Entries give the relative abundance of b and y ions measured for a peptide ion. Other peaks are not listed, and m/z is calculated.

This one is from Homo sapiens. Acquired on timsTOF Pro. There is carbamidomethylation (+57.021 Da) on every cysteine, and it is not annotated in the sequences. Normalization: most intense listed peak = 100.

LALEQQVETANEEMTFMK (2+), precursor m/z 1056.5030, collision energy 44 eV
<peaks>
1100.475	100 [y9];
1012.531	92 [b9];
911.483	90 [b8];
555.314	80 [b5];
782.441	68 [b7];
786.352	52 [y6];
1201.523	42 [y10];
1083.568	39 [b10];
1330.565	35 [y11];
427.255	21 [b4]
</peaks>

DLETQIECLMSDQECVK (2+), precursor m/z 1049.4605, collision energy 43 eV
<peaks>
778.340	100 [y6];
587.267	75 [b5];
865.372	75 [y7];
996.412	75 [y8];
1511.654	65 [y12];
1109.497	58 [y9];
663.313	52 [y5];
1398.570	43 [y11];
989.424	30 [b8];
1102.509	30 [b9]
</peaks>

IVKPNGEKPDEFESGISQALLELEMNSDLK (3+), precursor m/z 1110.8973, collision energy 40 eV
<peaks>
707.339	100 [y6];
836.382	95 [y7];
677.854	84 [b12++];
1191.613	78 [b22++];
870.944	66 [b16++];
1191.593	64 [y10];
752.390	58 [y13++];
462.256	57 [y4];
978.489	47 [b18++];
1078.509	29 [y9]
</peaks>

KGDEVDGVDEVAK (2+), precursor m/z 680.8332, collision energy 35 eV
<peaks>
317.218	100 [y3];
717.378	92 [y7];
644.289	84 [b6];
701.310	69 [b7];
430.193	67 [b4];
529.262	53 [b5];
832.405	52 [y8];
800.378	47 [b8];
915.405	42 [b9];
1044.448	42 [b10];
1143.516	42 [b11];
931.473	39 [y9];
446.261	36 [y4];
1214.554	34 [b12]
</peaks>

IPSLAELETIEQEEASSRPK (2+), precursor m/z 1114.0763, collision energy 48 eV
<peaks>
482.297	100 [b5];
724.424	93 [b7];
611.340	77 [b6];
1324.699	68 [b12];
645.368	66 [y6];
1273.638	58 [y11];
954.514	50 [b9];
903.453	46 [y8];
1503.729	41 [y13];
1160.554	37 [y10];
1031.512	33 [y9]
</peaks>

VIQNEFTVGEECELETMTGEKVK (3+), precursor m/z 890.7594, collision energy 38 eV
<peaks>
870.395	100 [y15++];
341.218	76 [b3];
1165.530	68 [y20++];
560.340	67 [y5];
1108.509	64 [y19++];
584.304	63 [b5];
919.929	62 [y16++];
1022.519	61 [y9];
1043.987	60 [y18++];
970.453	55 [y17++];
731.372	53 [b6];
213.160	50 [b2];
792.428	47 [y7];
661.388	44 [y6];
374.276	43 [y3];
1229.559	30 [y21++];
1135.603	30 [y10];
893.476	26 [y8]
</peaks>

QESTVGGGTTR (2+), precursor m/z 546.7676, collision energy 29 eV
<peaks>
548.279	100 [y6];
964.469	50 [y10];
491.257	29 [y5];
835.427	28 [y9];
647.347	27 [y7];
748.395	20 [y8]
</peaks>

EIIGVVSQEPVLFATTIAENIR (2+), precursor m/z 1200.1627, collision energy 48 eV
<peaks>
1444.816	100 [y13];
611.376	75 [b6];
402.246	70 [y3];
602.326	59 [y5];
715.410	57 [y6];
512.308	56 [b5];
698.408	50 [b7];
1248.695	48 [y11];
955.509	47 [b9];
826.467	41 [b8];
988.542	37 [y9];
1135.611	27 [y10];
917.505	25 [y8];
531.289	20 [y4];
1573.858	14 [y14];
1151.631	12 [b11]
</peaks>

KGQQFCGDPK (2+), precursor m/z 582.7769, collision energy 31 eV
<peaks>
723.313	100 [y6];
244.166	77 [y2];
851.372	55 [y7];
921.388	36 [b8];
589.309	24 [b5]
</peaks>

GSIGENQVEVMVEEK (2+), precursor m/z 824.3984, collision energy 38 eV
<peaks>
504.266	100 [y4];
276.155	87 [y2];
405.198	84 [y3];
1090.545	74 [y9];
962.486	69 [y8];
686.310	66 [b7];
558.252	64 [b6];
785.379	63 [b8];
1144.530	57 [b11];
635.307	54 [y5];
734.375	43 [y6];
1204.588	40 [y10];
863.418	25 [y7]
</peaks>

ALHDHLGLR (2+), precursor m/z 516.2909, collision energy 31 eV
<peaks>
710.394	100 [y6];
595.367	65 [y5];
847.453	63 [y7];
437.214	43 [b4];
288.203	22 [y2];
857.463	21 [b8];
345.224	19 [y3];
687.357	19 [b6];
458.309	16 [y4];
574.273	10 [b5]
</peaks>

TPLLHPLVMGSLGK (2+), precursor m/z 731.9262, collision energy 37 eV
<peaks>
317.218	100 [y3];
772.472	57 [b7];
804.465	53 [y8];
901.518	48 [y9];
1146.634	30 [b11];
659.388	30 [b6];
1259.718	18 [b12]
</peaks>

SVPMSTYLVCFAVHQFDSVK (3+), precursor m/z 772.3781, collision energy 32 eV
<peaks>
775.395	100 [y13++];
907.451	94 [y15++];
1065.013	76 [y18++];
950.967	73 [y16++];
1030.532	52 [y9];
333.213	51 [y3];
860.426	45 [y7];
856.927	34 [y14++];
723.367	11 [y6];
959.495	9 [y8]
</peaks>

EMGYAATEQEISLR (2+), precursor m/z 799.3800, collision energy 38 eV
<peaks>
318.112	100 [b3];
1046.548	62 [y9];
975.511	57 [y8];
1117.585	51 [y10];
1280.648	50 [y11];
288.203	48 [y2];
1110.441	45 [b10];
552.212	44 [b5];
617.362	41 [y5];
1337.670	40 [y12];
745.420	37 [y6];
874.463	36 [y7];
853.340	35 [b8];
481.175	34 [b4];
623.249	29 [b6];
724.297	20 [b7]
</peaks>